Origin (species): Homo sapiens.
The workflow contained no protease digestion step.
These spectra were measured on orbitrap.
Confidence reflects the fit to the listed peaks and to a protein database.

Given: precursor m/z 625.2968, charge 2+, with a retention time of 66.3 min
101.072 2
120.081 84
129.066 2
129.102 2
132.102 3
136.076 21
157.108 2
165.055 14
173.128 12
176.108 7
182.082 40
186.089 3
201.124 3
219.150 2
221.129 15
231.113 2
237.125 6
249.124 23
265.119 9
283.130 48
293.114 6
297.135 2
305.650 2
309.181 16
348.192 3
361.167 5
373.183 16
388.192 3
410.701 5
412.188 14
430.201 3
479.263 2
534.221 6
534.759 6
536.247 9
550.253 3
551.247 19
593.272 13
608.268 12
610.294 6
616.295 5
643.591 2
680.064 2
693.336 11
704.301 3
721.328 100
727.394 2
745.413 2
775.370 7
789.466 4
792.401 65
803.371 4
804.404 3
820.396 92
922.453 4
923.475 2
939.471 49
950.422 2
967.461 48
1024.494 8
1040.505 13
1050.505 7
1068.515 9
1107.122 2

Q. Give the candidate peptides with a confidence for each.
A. RTDYGQVFTY [0.99]

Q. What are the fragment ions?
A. 182.082 is y1 +Y, 283.130 is y2 +T, 430.201 is y3 +F, 373.183 is b3 +RTD, 536.247 is b4 +Y, 593.272 is b5 +G, 297.135 is b5²⁺, 721.328 is b6 +Q, 361.167 is b6²⁺, 820.396 is b7 +V, 410.701 is b7²⁺, 967.461 is b8 +F, 1068.515 is b9 +T, 534.759 is b9²⁺, 265.119 is y2-H2O, 412.188 is y3-H2O, 704.301 is b6-NH3, 803.371 is b7-NH3, 1050.505 is b9-H2O, 693.336 is a6, 792.401 is a7, 939.471 is a8, 616.295 is precursor-H2O²⁺, 186.089 is internal-GQ, 221.129 is internal-FT-CO, 231.113 is internal-FT-H2O, 249.124 is internal-FT, 348.192 is internal-VFT, 101.072 is immonium Q, 120.081 is immonium F, 136.076 is immonium Y

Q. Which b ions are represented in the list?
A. b3, b4, b5, b6, b7, b8 and b9.